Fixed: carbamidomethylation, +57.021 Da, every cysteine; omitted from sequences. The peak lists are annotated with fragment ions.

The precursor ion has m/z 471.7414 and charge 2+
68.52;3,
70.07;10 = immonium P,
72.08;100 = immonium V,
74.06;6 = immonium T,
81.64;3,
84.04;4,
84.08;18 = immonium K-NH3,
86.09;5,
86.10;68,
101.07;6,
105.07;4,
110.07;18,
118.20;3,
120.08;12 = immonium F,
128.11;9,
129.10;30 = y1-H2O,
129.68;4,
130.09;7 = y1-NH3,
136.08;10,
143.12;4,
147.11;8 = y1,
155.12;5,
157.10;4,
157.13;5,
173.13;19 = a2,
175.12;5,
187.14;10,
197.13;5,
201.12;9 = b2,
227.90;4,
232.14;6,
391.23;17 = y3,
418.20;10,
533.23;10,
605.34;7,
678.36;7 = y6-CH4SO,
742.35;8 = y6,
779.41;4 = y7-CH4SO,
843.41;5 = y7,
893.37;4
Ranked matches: {"VTGM[+15.9949]FPFK": 0.99}
Intensity explained: 55%
Bond coverage: 4 of 7
Protein match: Protein translocase subunit SecA (secA, A0ABM5M1H7)
Taxon: Bacillus atrophaeus
Measured neutral mass: 941.468 Da

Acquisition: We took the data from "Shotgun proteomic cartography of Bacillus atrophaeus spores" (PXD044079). Taxon: Bacillus atrophaeus ATCC 9372. The sample: strain: ATCC 9372; material: spores; extract: SDS-PAGE single band, trypsin digest. Digest: trypsin. Note that the instrument was Q Exactive HF.